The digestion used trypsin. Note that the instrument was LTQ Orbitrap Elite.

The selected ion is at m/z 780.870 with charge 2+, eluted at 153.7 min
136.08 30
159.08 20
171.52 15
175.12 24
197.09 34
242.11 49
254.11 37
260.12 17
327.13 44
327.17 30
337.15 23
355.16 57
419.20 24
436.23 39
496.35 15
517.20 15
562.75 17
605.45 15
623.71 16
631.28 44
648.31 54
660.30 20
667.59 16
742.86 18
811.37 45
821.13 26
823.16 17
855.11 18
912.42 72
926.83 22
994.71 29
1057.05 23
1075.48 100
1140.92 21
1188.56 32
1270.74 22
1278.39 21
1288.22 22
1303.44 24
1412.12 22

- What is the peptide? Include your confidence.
  (+42.01)-ATGTLYTYPDNFR
Confidence: secure

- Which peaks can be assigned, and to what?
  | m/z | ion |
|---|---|
| 136.08 | Imm-Y |
| 159.08 | int. TG |
| 175.12 | y_1 |
| 197.09 | b_2-H2O |
| 242.11 | int. TGT-H2O |
| 254.11 | b_3-H2O |
| 260.12 | int. TGT |
| 327.13 | int. PDN |
| 355.16 | b_4-H2O |
| 419.20 | y_3-NH3 |
| 436.23 | y_3 |
| 631.28 | y_5-NH3 |
| 648.31 | y_5 |
| 811.37 | y_6 |
| 912.42 | y_7 |
| 1075.48 | y_8 |
| 1188.56 | y_9 |

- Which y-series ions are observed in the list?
  y1, y3, y5, y6, y7, y8 and y9.